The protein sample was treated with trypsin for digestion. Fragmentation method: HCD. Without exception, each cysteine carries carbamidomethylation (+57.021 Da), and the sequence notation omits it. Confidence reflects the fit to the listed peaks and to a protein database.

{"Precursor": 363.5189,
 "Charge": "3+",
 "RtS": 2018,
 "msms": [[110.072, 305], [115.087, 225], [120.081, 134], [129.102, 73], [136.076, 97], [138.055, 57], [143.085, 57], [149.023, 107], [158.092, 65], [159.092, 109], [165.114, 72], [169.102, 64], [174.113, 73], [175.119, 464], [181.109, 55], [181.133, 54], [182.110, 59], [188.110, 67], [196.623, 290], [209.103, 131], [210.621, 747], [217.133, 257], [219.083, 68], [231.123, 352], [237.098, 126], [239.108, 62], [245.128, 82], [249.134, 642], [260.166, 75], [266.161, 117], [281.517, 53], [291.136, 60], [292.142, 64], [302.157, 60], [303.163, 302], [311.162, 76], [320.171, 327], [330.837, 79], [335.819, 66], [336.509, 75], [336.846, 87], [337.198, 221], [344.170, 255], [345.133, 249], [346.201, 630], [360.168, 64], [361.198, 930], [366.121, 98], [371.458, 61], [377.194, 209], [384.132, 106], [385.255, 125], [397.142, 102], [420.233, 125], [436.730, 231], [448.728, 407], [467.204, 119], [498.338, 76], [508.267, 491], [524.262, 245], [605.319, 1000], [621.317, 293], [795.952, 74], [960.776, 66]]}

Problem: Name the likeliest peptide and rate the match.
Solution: KHAM(ox)PFWR (confidence 0.99)

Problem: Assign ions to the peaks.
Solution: y1 = 175.119, y2 = 361.198, y3 = 508.267, y4 = 605.319, y4 2+ = 303.163, b2 = 266.161, b3 = 337.198, b3 2+ = 169.102, y1-NH3 = 158.092, y2-NH3 = 344.170, b2-NH3 = 249.134, b3-NH3 = 320.171, b4-CH4SO = 420.233, b4-NH3 = 467.204, internal HA-CO = 181.109, internal HA = 209.103, internal PF-CO = 217.133, internal PF = 245.128, H immonium = 110.072, F immonium = 120.081, W immonium = 159.092

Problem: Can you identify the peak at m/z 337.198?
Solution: Assignment for m/z 337.198: b3, i.e. the first 3 residues (KHA), charge 1+.

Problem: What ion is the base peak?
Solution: The signal at m/z 605.319 corresponds to y4, namely the last 4 residues (PFWR), charge 1+.